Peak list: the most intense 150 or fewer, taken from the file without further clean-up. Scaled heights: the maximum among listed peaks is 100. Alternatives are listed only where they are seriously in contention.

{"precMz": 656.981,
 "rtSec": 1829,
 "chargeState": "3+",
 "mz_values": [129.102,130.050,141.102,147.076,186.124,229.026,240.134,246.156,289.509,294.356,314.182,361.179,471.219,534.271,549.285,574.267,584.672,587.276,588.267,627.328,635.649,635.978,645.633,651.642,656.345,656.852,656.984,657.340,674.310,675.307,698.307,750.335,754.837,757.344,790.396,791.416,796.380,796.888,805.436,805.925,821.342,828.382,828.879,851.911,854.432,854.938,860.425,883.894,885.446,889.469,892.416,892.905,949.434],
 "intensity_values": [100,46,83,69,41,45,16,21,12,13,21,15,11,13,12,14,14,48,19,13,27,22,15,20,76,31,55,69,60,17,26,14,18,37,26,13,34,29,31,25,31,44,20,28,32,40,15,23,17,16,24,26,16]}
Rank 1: (cam)-KQFLSETEKM(ox)SPEDRA, 0.50; K(cam)QFLSETEKM(ox)SPEDRA, 0.35
Protein's organism: Homo sapiens
Peak identities, taking the likeliest candidate: 246.156 -> y2+, 361.179 -> y3+, 587.276 -> y5+, 674.310 -> y6+, 821.342 -> y7+, 949.434 -> y8+, 698.307 -> y12++, 754.837 -> y13++, 828.382 -> y14++, 892.416 -> y15++, 186.124 -> b1+, 314.182 -> b2+, 790.396 -> b6+, 757.344 -> y7-CH4SO+, 885.446 -> y8-CH4SO+, 883.894 -> y15-NH3++, 796.380 -> b13-NH3++, 635.649 -> precursor-CH4SO+++, 656.984 -> precursor+++, 635.978 -> precursor-CH4SO+++ isotope, 675.307 -> y6+ isotope, 796.888 -> b13-NH3++ isotope, 828.879 -> y14++ isotope

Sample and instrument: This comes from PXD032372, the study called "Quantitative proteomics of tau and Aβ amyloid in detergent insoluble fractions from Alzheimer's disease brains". The sample was obtained from Homo sapiens. Conditions of this sample: material: frontal cortex; clinical group: Alzheimer's disease. Proteolysis: Lys-N. Acquisition details: instrument Orbitrap Eclipse, fragmentation HCD.